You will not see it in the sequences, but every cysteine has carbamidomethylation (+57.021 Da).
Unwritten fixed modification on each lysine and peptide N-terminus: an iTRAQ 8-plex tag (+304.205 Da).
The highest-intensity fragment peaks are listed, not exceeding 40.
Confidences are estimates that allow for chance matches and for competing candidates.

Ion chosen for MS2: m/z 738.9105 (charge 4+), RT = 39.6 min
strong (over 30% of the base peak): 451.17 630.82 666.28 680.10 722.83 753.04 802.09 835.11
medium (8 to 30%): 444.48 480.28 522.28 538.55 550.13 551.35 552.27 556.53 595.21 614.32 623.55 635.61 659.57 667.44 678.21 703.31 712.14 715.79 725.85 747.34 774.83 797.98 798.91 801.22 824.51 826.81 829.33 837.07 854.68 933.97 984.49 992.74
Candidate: QIIIDAESALNEWTLDSAQVK - 90%
Chemical formula: C117[13C]14H214N32[15N]2O42 | Theoretical neutral mass: 2951.6065 Da | Precursor mass error: +2.2 ppm | Share of listed intensity explained: 24% | Bond coverage: 6 of 20 | Source protein: Sphingolipid long chain base-responsive protein PIL1 (PIL1, P53252) | Position in protein: 249-269 | Species: Saccharomyces cerevisiae | Neutral mass: 2951.613 Da
Assigned peaks: 451.17 (y_1); 550.13 (y_2); 678.21 (y_3); 680.10 (b_10 2+); 797.98 (y_11 2+); 801.22 (b_12 2+); 854.68 (y_12 2+)

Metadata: The material is from Saccharomyces cerevisiae. Protease: trypsin. The peptide ions were fragmented by CID. Fragment m/z values are accurate only to about 0.5.